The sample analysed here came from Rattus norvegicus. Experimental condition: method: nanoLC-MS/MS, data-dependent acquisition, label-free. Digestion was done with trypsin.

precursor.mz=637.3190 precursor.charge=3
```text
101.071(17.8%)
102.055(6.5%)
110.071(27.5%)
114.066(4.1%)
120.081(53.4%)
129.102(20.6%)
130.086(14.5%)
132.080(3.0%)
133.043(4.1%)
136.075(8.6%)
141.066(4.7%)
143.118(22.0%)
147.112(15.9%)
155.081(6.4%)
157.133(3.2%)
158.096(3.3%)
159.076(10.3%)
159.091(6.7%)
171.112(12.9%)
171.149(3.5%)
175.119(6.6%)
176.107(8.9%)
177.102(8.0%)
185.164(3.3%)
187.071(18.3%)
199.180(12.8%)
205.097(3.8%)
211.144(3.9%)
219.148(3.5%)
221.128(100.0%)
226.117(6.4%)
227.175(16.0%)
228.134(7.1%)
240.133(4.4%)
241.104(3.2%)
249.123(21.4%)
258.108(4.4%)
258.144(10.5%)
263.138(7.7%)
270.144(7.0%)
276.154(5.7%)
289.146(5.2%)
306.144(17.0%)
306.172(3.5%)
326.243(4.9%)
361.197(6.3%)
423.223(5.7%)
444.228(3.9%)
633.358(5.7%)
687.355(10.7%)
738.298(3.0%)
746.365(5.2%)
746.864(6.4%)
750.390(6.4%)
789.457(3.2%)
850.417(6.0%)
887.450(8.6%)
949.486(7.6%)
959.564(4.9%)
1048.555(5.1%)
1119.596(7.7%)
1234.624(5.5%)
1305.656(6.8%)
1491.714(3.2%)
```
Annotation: 147.112 (y1), 276.154 (y2), 423.223 (y3), 633.358 (y5), 789.457 (y6), 959.564 (y8), 1119.596 (y9), 1234.624 (y10), 1305.656 (y11), 1491.714 (y13), 746.365 (y13^2), 249.123 (b2), 306.144 (b3), 129.102 (y1-H2O), 130.086 (y1-NH3), 258.144 (y2-H2O), 221.128 (a2), 143.118 (internal-GL-CO), 159.076 (internal-GE-CO), 171.112 (internal-GL), 177.102 (internal-FG-CO), 187.071 (internal-GE), 205.097 (internal-FG), 211.144 (internal-PL), 228.134 (internal-GLG), 258.108 (internal-GEA), 102.055 (imm. E), 120.081 (imm. F), 133.043 (imm. C(cam)), 746.864 (y13^2 iso1)
Match: TFGLGEADC(+57.02)GLRPLFEK
Confidence in the match: 0.99
Could also be: -
Precursor error: -2.7 ppm
Intensity explained: 63%
Backbone bonds with an ion: 12 of 16
Protein: Prothrombin (F2, P18292)
Organism: Rattus norvegicus
Residues the ladder does not order: T1-F2, G5-E6, G10-L11, P13-L14